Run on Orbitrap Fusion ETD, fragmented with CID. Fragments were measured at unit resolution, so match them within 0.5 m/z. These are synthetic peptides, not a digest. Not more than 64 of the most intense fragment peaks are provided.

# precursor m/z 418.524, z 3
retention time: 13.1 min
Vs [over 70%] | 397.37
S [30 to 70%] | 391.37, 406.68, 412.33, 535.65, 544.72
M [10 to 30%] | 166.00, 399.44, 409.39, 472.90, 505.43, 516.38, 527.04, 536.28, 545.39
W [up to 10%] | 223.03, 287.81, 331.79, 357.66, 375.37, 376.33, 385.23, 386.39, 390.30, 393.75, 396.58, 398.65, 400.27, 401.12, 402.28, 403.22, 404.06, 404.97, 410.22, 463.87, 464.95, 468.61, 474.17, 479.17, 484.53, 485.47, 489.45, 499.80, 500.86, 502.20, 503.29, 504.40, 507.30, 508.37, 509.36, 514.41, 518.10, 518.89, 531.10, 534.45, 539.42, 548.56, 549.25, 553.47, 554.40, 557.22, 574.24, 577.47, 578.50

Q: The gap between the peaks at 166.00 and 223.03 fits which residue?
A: The gap amounts to 57.03; the matching residue is glycine (G) at residue mass 57.02.

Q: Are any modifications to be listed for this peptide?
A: Yes, list oxidation on M12.

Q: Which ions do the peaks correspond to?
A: 166.00: y1; 223.03: y2; 472.90: b9^2; 507.30: b10-H2O^2; 516.38: b10^2; 527.04: y10^2; 544.72: b11^2; 574.24: b5

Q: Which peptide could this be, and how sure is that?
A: SLHHVPDSASGM[+15.9949], probability 98%

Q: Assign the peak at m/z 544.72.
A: It is b11^2 at m/z 544.72: the first 11 residues (SLHHVPDSASG), charge 2+.

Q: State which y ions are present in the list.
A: y1, y2 and y10.